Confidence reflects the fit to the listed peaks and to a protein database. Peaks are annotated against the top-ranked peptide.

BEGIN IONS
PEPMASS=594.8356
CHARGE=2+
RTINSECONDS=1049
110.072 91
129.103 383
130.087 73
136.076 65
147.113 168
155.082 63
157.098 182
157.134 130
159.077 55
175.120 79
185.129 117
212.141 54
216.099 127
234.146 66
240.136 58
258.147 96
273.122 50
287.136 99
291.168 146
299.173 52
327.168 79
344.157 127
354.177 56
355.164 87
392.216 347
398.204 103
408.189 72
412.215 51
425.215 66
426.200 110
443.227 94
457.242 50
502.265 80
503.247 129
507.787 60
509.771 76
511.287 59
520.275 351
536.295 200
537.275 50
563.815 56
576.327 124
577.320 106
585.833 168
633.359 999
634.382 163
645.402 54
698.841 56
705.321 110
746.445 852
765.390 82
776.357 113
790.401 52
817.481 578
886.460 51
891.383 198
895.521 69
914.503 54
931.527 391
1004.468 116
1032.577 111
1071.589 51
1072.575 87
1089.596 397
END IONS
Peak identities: 633.359 (y6), 746.445 (y7), 817.481 (y8), 1089.596 (y11), 931.527 (y9), 129.103 (a2), 520.275 (y5), 392.216 (y4), 536.295 (y11-H2O++), 157.098 (b2), 147.113 (y1), 585.833 (p-H2O++), 291.168 (y3), 157.134 (int(AL-CO)), 503.247 (y5-NH3), 344.157 (int(GTNA)), 216.099 (int(TN)), 185.129 (int(AL)), 1032.577 (y10), 426.200 (b5-NH3), 287.136 (int(TNA)), 258.147 (b3), 443.227 (b5), 1072.575 (y11-NH3), 355.164 (b4-NH3), 502.265 (y5-H2O), 130.087 (y1-NH3), 234.146 (y2), 425.215 (b5-H2O), 507.787 (y10-H2O++), 240.136 (b3-H2O), 354.177 (b4-H2O), 159.077 (int(GT)), 914.503 (y9-NH3), 299.173 (int(NAL)), 1071.589 (y11-H2O), 273.122 (int(GTN))
Assignment: VGTNALLQTGSK 99%
Modified residues: none; Chemical formula: C50H89N15O18; Calculated mass: 1187.6510 Da; Precursor mass error: +4.7 ppm; Organism: Nitratidesulfovibrio vulgaris; Neutral mass: 1187.657 Da; Residues whose order the peaks leave open: none

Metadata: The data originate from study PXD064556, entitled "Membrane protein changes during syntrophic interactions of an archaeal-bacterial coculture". The study's record names Nitratidesulfovibrio vulgaris str. Hildenborough and Methanococcus maripaludis S2. Experimental condition: material: whole cells; medium: CCMA medium, anaerobic, 37 °C; time: stationary phase. enzyme=trypsin. Acquisition: HCD on Orbitrap Exploris 480.